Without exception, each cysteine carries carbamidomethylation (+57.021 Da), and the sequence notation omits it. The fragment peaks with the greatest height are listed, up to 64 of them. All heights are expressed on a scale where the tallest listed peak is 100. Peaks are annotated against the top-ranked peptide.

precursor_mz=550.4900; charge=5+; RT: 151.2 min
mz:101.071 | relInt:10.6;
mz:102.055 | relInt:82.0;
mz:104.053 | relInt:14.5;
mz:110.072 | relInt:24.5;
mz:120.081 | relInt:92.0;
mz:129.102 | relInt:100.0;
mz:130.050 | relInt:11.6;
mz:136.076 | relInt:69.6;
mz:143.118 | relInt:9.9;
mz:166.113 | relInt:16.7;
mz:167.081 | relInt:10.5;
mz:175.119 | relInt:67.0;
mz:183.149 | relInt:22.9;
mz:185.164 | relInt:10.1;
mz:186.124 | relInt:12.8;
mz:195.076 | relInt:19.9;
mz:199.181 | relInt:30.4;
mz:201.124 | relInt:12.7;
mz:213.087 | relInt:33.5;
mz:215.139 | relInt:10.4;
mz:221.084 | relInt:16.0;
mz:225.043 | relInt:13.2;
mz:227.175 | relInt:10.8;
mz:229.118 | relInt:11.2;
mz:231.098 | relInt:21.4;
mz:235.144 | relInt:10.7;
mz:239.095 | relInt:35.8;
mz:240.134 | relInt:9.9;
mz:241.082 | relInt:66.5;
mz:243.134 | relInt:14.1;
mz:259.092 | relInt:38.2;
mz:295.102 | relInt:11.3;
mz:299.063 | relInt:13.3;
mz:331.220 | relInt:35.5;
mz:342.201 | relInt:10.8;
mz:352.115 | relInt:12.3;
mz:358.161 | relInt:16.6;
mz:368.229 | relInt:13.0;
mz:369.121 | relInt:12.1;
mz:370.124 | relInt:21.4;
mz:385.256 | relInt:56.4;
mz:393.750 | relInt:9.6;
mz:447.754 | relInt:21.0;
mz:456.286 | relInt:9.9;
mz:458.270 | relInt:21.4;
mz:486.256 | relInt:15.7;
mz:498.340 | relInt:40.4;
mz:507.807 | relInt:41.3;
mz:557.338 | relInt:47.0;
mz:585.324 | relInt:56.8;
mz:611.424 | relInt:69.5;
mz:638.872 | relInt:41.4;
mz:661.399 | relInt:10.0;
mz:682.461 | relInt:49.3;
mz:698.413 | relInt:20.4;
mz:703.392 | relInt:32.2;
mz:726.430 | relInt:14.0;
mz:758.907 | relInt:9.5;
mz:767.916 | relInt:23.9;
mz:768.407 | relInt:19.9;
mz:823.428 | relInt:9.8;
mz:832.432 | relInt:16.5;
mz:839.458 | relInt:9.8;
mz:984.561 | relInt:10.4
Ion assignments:
m/z 175.119: y(1) +R
m/z 331.220: y(2) +R
m/z 166.113: y(2)^2
m/z 393.750: y(6)^2
m/z 458.270: y(7)^2 +E
m/z 507.807: y(8)^2 +V
m/z 557.338: y(9)^2 +V
m/z 638.872: y(10)^2 +Y
m/z 703.392: y(11)^2 +E
m/z 767.916: y(12)^2 +E
m/z 832.432: y(13)^2 +E
m/z 486.256: b(4)
m/z 585.324: b(5) +V
m/z 698.413: b(6) +L
m/z 758.907: y(12)-18^2
m/z 823.428: y(13)-18^2
m/z 342.201: EVL internal
m/z 358.161: VEE internal
m/z 102.055: E immonium
m/z 136.076: Y immonium
Top hit: KVEEVLEEEEEEYVVEKVLDRR, probability 90%
Elemental formula: C119H194N30O44; Monoisotopic mass: 2747.3865 Da; Precursor error: +9.8 ppm; Matched intensity: 38%; Bond coverage: 13 of 21; Protein: Chromobox protein homolog 1 (CBX1, P83916); Location: 9-30; Organism: Homo sapiens

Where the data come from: This sample is of Homo sapiens origin. Experimental condition: material: peripheral blood mononuclear cells; treatment: inflammatory stimulation; extract: nuclear proteins; method: Q Exactive LC-MS/MS. Protease: trypsin. Fragmentation method: HCD.